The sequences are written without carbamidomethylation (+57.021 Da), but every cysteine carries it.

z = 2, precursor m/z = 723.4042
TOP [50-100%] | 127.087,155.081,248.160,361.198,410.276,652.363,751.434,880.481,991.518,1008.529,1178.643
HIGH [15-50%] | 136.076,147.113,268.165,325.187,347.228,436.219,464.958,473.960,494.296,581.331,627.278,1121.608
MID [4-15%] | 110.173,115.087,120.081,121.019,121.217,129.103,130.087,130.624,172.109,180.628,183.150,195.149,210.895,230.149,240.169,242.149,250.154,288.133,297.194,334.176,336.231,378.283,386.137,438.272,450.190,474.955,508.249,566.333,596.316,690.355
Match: GPLGLQEVASFVTK
Reliability: high
Precursor mass error: +0.9 ppm | Backbone bonds with an ion: 12 of 13 | From protein: Thiamine-triphosphatase (THTPA, Q9BU02) | Location: 111-124 | Taxon: Homo sapiens | Stretches of unproven order: G1-P2
Labelled peaks: 120.08 -> immonium F, 127.09 -> a2+, 129.10 -> y1-H2O+, 130.09 -> y1-NH3+, 147.11 -> y1+, 155.08 -> b2+, 230.15 -> y2-H2O+, 240.17 -> a3+, 242.15 -> internal-LQ, 248.16 -> y2+, 250.15 -> b3-H2O+, 268.17 -> b3+, 297.19 -> a4+, 325.19 -> b4+, 334.18 -> internal-SFV, 347.23 -> y3+, 410.28 -> a5+, 438.27 -> b5+, 494.30 -> y4+, 566.33 -> b6+, 581.33 -> y5+, 652.36 -> y6+, 751.43 -> y7+, 880.48 -> y8+, 991.52 -> y9-NH3+, 1008.53 -> y9+, 1121.61 -> y10+, 1178.64 -> y11+

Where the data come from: Organism: Homo sapiens. The experiment used HCD for fragmentation.